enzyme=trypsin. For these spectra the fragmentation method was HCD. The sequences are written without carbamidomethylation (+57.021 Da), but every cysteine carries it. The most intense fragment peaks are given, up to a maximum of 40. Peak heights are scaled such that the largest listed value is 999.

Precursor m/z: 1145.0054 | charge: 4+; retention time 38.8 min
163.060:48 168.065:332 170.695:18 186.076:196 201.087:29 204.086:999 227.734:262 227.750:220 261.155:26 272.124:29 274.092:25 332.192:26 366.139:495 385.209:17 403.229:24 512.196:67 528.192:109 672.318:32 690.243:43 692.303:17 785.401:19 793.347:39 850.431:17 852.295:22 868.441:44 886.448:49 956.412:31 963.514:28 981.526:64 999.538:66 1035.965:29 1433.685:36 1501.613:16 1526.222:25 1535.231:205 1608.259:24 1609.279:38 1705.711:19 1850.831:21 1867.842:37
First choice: AEALGETLTLPGLVSADNGTYTCEAANK with an N-glycan of about 1711 Da, composition not settled (confidence 0.90)
Neutral mass: 4575.992 Da
Explained peaks:
163.060 48 none
168.065 332 oxonium HexNAc-2H2O
170.695 18 none
186.076 196 oxonium HexNAc-H2O
201.087 29 b2+
204.086 999 oxonium HexNAc
227.734 262 none
227.750 220 none
261.155 26 y2+
272.124 29 b3+
274.092 25 oxonium NeuAc-H2O
332.192 26 y3+
366.139 495 oxonium HexHexNAc
385.209 17 b4+
403.229 24 y4+
512.196 67 none
528.192 109 oxonium Hex2HexNAc
672.318 32 b7+
690.243 43 none
692.303 17 y6+
785.401 19 b8+
793.347 39 y7+
850.431 17 none
852.295 22 none
868.441 44 b9-H2O+
886.448 49 b9+
956.412 31 y8+
963.514 28 none
981.526 64 b10-H2O+
999.538 66 b10+
1035.965 29 none
1433.685 36 Y0++
1501.613 16 y14+
1526.222 25 none
1535.231 205 Y1++
1608.259 24 none
1609.279 38 none
1705.711 19 none
1850.831 21 y18-NH3+
1867.842 37 y18+